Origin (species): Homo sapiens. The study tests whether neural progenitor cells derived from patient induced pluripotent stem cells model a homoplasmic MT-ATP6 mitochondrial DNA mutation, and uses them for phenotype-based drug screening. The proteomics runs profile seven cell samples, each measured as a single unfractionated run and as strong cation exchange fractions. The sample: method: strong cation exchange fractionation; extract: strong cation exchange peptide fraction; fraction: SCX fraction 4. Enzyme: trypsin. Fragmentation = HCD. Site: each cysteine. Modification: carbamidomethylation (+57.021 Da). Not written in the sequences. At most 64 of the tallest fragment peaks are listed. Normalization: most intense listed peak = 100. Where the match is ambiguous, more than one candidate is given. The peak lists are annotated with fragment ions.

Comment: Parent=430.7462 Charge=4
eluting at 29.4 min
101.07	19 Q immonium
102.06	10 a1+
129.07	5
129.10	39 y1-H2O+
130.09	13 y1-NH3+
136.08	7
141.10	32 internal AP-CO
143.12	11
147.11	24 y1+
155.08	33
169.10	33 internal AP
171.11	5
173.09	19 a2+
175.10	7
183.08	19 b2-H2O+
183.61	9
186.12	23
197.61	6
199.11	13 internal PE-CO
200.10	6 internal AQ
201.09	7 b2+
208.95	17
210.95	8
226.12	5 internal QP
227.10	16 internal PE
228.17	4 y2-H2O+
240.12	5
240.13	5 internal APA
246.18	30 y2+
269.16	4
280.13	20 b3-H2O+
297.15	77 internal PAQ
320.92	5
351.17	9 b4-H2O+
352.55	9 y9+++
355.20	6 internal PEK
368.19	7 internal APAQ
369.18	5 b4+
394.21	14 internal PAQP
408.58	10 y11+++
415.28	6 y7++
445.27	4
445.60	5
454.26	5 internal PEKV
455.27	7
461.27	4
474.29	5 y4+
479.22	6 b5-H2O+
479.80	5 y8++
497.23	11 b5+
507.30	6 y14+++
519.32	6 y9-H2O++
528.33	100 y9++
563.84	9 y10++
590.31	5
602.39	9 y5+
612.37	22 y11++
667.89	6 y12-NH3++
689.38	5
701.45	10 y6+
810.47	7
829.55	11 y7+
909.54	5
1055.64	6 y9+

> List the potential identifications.
EAPAQPAPEKVKVEVK
ID confidence: 99%
Could also be: none

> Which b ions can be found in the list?
b2, b4 and b5.

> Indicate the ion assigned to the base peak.
The peak at m/z 528.33 is the ion y9++, which here means the last 9 residues (PEKVKVEVK), charge 2+.

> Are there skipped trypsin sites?
2 missed: after K10 and K12.